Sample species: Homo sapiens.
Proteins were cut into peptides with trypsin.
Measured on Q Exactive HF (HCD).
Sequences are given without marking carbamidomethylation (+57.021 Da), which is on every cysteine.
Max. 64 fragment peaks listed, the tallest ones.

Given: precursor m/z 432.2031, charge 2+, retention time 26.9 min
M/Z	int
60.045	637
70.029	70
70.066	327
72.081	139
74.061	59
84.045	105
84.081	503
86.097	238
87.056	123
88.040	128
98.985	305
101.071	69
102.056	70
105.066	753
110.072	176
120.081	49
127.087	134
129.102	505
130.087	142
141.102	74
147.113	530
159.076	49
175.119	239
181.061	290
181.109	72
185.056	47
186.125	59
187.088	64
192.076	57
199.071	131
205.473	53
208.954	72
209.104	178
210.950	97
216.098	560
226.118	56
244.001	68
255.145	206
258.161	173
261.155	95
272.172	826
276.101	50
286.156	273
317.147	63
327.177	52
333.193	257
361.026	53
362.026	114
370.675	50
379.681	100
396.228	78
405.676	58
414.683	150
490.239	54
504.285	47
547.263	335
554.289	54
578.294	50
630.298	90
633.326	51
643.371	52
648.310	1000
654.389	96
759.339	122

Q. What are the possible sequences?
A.
#1 SQTGW[+31.9898]PR [fairly confident]

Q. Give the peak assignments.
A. a1+ 60.05, immonium P 70.07, immonium T 74.06, immonium Q-NH3 84.05, immonium Q 101.07, y1+ 175.12, b2-NH3+ 199.07, b2+ 216.10, y2-NH3+ 255.15, y2+ 272.17, b3+ 317.15, y6-H2O++ 379.68, y3+ 490.24, y4+ 547.26, y5-H2O+ 630.30, y5+ 648.31, y6-NH3+ 759.34

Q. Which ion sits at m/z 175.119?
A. The ion at m/z 175.119 is y1+, corresponding to the last residue (R), charge 1+.